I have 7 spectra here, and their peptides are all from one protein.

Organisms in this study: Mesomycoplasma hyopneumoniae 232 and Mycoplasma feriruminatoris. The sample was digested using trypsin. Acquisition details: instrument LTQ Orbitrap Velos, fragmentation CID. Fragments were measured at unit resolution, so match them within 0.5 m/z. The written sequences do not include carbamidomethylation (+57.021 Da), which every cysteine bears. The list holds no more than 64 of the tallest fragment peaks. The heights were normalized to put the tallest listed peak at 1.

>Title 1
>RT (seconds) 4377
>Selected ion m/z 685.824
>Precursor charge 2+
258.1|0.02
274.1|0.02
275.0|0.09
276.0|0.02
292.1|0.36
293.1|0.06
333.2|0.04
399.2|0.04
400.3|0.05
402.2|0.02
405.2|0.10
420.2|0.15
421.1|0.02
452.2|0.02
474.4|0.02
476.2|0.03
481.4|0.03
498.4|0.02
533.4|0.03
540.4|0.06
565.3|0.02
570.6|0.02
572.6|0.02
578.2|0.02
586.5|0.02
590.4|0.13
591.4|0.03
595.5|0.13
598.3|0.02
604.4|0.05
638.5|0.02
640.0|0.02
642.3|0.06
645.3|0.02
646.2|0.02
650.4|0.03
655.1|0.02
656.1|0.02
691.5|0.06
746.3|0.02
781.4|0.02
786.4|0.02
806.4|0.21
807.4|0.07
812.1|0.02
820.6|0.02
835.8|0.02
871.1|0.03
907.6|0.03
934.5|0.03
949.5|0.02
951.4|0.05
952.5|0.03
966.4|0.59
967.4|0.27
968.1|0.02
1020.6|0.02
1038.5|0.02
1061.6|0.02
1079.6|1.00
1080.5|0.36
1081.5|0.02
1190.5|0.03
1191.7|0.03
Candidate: YQICDTGLSWK (prob. 0.99)
Fragment ions: 274.1 b2-H2O, 275.0 b2-NH3, 292.1 b2, 333.2 y2, 405.2 b3, 420.2 y3, 421.1 y3 isotope, 533.4 y4, 540.4 y9++, 590.4 y5, 591.4 y5 isotope, 595.5 y10-H2O++, 604.4 y10++, 691.5 y6, 781.4 b6, 806.4 y7, 807.4 y7 isotope, 934.5 b8-NH3, 949.5 y8-NH3, 951.4 b8, 952.5 b8 isotope, 966.4 y8, 967.4 y8 isotope, 1038.5 b9, 1079.6 y9, 1080.5 y9 isotope, 1190.5 y10-NH3, 1191.7 y10-NH3 isotope

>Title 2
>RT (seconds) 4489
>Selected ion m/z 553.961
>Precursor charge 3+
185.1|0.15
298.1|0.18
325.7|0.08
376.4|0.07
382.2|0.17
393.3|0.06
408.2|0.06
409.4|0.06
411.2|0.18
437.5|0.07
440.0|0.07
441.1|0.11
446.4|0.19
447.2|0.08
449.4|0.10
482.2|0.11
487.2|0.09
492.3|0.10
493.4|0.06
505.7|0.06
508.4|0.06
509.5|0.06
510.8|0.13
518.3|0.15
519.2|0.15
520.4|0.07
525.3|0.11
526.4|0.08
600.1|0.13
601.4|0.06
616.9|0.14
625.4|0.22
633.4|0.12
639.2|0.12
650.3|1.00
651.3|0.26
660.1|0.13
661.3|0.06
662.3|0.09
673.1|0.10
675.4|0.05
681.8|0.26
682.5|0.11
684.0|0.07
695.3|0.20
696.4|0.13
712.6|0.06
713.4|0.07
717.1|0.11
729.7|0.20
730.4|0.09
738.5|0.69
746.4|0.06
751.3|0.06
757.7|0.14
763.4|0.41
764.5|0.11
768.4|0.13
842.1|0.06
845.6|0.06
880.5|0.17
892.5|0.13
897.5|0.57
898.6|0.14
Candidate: ALLLNNEEINQNFK (prob. 0.99)
Fragment ions: 185.1 b2, 298.1 b3, 325.7 y5++, 382.2 y6++, 393.3 b4-H2O, 408.2 y3, 449.4 b8++, 505.7 b9++, 508.4 b5-NH3, 518.3 y4-H2O, 525.3 b5, 625.4 y10++, 650.3 y5, 651.3 y5 isotope, 681.8 y11++, 684.0 b12++, 738.5 y12++, 746.4 y6-NH3, 757.7 b13++, 763.4 y6, 764.5 y6 isotope, 768.4 b7, 892.5 y7, 897.5 b8, 898.6 b8 isotope

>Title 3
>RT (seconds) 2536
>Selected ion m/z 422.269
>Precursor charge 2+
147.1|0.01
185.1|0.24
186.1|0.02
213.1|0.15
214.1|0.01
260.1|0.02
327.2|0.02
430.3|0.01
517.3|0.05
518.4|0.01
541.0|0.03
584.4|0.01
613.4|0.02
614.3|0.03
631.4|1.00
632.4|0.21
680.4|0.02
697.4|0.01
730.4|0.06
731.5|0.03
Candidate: LVNSGIIK (prob. 0.99)
Fragment ions: 147.1 y1, 185.1 a2, 213.1 b2, 327.2 b3, 517.3 y5, 518.4 y5 isotope, 614.3 y6-NH3, 631.4 y6, 632.4 y6 isotope, 680.4 b7-NH3, 697.4 b7, 730.4 y7, 731.5 y7 isotope

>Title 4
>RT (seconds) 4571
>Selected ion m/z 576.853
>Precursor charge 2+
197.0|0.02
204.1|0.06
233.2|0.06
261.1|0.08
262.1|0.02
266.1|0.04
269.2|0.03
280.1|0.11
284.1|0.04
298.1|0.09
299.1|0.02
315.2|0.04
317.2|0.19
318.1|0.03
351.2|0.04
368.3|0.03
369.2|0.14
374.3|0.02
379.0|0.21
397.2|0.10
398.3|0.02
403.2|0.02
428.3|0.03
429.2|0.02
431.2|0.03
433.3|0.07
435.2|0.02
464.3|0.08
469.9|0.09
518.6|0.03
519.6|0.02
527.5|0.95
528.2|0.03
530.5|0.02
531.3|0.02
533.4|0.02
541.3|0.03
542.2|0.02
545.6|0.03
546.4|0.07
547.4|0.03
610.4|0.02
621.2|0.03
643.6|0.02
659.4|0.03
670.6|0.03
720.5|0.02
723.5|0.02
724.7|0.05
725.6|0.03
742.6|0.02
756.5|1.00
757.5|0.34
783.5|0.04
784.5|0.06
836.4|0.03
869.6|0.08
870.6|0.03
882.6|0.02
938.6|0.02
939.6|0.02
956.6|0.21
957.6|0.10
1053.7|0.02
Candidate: VPSLPLLSQAK (prob. 0.99)
Fragment ions: 266.1 b3-H2O, 284.1 b3, 369.2 a4, 379.0 y7++, 397.2 b4, 398.3 b4 isotope, 433.3 y4, 469.9 y9-H2O++, 527.5 y10++, 546.4 y5, 547.4 y5 isotope, 659.4 y6, 720.5 b7, 756.5 y7, 757.5 y7 isotope, 869.6 y8, 870.6 y8 isotope, 938.6 y9-H2O, 956.6 y9, 957.6 y9 isotope, 1053.7 y10

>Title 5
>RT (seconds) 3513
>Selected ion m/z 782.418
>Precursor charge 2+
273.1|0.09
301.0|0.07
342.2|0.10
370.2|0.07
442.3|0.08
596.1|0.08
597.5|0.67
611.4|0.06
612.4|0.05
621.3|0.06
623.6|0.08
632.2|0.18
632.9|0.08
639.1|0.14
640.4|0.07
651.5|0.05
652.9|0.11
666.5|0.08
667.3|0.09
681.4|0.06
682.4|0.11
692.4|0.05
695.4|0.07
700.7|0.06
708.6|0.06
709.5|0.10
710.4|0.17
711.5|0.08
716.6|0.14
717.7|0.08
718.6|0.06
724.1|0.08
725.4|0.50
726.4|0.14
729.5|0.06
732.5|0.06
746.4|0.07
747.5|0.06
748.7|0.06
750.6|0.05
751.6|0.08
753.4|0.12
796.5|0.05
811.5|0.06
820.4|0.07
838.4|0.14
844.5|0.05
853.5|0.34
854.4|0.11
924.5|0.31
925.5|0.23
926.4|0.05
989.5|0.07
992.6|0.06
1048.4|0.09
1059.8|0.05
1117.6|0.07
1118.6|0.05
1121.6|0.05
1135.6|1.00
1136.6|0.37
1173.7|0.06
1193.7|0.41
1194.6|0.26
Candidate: NWKPIGDLNEHLK (prob. 0.99)
Fragment ions: 273.1 a2, 301.0 b2, 611.4 a5, 621.3 b5-H2O, 632.2 y11++, 640.4 y5, 652.9 b11++, 709.5 b12++, 716.6 y12-H2O++, 725.4 y12++, 753.4 y6, 811.5 b7, 924.5 b8, 925.5 y8, 926.4 y8 isotope, 1117.6 y10-H2O, 1135.6 y10, 1136.6 y10 isotope

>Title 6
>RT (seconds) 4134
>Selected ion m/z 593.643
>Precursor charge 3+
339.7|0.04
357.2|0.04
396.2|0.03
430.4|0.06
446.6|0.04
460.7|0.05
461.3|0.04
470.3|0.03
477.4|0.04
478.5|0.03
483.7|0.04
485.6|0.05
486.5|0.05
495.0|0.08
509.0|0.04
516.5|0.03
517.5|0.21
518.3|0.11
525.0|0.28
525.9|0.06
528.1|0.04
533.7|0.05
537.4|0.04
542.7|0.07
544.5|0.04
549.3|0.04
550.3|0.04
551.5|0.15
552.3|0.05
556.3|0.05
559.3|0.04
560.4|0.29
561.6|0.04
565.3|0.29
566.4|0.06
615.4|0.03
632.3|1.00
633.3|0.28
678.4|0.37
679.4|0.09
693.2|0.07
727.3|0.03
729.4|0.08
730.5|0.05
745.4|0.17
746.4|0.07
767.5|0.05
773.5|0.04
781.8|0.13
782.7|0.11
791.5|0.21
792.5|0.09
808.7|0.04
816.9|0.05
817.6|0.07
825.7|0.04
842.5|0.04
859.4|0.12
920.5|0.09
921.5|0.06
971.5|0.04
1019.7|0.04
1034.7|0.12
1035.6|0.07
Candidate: KYCLILENIDNNAAK (prob. 0.99)
Fragment ions: 430.4 y8++, 551.5 y10++, 565.3 b4, 566.4 b4 isotope, 632.3 y6, 633.3 y6 isotope, 678.4 b5, 679.4 b5 isotope, 745.4 y7, 746.4 y7 isotope, 773.5 b6-H2O, 781.8 b13++, 791.5 b6, 792.5 b6 isotope, 859.4 y8, 920.5 b7, 921.5 b7 isotope, 1034.7 b8, 1035.6 b8 isotope

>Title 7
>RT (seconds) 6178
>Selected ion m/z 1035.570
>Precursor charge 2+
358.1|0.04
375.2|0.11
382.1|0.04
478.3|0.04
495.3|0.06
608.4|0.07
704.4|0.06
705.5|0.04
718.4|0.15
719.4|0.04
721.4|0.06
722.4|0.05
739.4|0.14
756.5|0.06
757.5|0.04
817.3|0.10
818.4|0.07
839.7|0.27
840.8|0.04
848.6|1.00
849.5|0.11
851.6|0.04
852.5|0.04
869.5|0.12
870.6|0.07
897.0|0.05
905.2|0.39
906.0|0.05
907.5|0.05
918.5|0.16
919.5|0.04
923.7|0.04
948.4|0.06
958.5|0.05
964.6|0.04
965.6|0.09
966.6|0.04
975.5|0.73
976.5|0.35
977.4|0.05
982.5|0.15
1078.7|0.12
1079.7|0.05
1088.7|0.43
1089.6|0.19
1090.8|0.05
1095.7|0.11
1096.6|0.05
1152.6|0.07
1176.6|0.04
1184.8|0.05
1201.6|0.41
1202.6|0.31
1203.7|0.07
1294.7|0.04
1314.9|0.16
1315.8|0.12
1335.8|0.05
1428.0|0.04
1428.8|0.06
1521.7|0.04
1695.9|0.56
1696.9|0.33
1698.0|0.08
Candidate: NFIPGNLIIIGTVNSNLDR (prob. 0.99)
Fragment ions: 358.1 b3-NH3, 375.2 b3, 718.4 y6, 719.4 y6 isotope, 739.4 b7-NH3, 756.5 b7, 817.3 y7, 839.7 y16-H2O++, 848.6 y16++, 851.6 b8-H2O, 852.5 b8-NH3, 869.5 b8, 870.6 b8 isotope, 905.2 y17++, 918.5 y8, 919.5 y8 isotope, 958.5 y9-NH3, 964.6 b9-H2O, 965.6 b9-NH3, 966.6 b9-NH3 isotope, 975.5 y9, 976.5 y9 isotope, 982.5 b9, 1078.7 b10-NH3, 1079.7 b10-NH3 isotope, 1088.7 y10, 1089.6 y10 isotope, 1095.7 b10, 1096.6 b10 isotope, 1152.6 b11, 1201.6 y11, 1202.6 y11 isotope, 1314.9 y12, 1315.8 y12 isotope, 1335.8 b13-NH3, 1428.0 y13, 1695.9 y16, 1696.9 y16 isotope

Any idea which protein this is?
ATPase dynein-related AAA domain-containing protein (mhp696, Q5ZZL2, Mesomycoplasma hyopneumoniae).

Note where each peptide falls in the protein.
ALLLNNEEINQNFK (30-43), NWKPIGDLNEHLK (54-66), LVNSGIIK (92-99), VPSLPLLSQAK (499-509), KYCLILENIDNNAAK (665-679), NFIPGNLIIIGTVNSNLDR (718-736), YQICDTGLSWK (766-776).

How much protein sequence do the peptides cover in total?
10% coverage, from 91 of 867 residues.